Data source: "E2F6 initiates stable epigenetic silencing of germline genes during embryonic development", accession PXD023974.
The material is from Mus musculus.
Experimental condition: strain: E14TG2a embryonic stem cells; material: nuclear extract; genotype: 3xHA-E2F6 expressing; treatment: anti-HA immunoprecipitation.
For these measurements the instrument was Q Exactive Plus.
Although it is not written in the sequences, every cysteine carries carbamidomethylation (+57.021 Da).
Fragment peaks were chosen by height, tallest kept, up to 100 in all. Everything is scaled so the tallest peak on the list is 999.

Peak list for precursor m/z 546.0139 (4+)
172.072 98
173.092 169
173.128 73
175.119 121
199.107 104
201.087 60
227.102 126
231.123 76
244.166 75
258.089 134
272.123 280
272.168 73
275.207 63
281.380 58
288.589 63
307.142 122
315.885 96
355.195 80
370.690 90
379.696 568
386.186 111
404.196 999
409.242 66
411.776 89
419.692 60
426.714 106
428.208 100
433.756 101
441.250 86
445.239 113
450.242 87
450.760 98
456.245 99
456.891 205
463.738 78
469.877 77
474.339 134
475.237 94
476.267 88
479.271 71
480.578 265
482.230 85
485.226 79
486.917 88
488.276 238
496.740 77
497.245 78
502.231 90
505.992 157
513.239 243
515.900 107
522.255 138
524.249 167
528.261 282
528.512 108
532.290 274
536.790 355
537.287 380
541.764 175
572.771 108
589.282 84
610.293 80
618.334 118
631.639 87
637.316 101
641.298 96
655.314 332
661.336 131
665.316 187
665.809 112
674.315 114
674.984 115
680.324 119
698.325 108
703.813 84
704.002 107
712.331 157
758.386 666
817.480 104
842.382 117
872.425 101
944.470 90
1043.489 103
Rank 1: AAEVKHTDGQTGNNPEKPCK
Posterior probability: 0.99
PTMs: only the fixed ones
Calculated mass: 2180.0280 Da
Intensity explained: 59%
Backbone bonds with an ion: 14 of 19
Protein match: RE1-silencing transcription factor (Rest, Q8VIG1)
Location: 499-518
Stretches of unproven order: V4-H6, G9-Q10, G12-N13, C19-K20
Ions assigned: {"y2": 307.14, "y3": 404.20, "y4": 532.29, "y5": 661.34, "y6": 758.39, "y6^2": 379.70, "y7": 872.43, "y9": 1043.49, "y9^2": 522.26, "y10^2": 572.77, "y12^2": 665.32, "y13^3": 482.23, "y14^3": 515.90, "y17^3": 637.32, "y18^3": 680.32, "y19^3": 704.00, "y19^4": 528.26, "b3": 272.12, "b8^2": 426.71, "b13^2": 655.31, "b14^2": 712.33, "y3-H2O": 386.19, "y6-H2O^2": 370.69, "y7-NH3^2": 428.21, "y8-NH3^2": 485.23, "y9-H2O^2": 513.24, "b6-H2O": 618.33, "b12-H2O^2": 589.28, "b14-NH3^2": 703.81, "precursor-NH3^4": 541.76, "internal GN": 172.07, "internal AE-CO": 173.09, "internal PE-CO": 199.11, "internal AE": 201.09, "internal PE": 227.10, "internal PC": 258.09, "internal PEK": 355.20, "y19^4 M+1": 528.51, "y12^2 M+1": 665.81}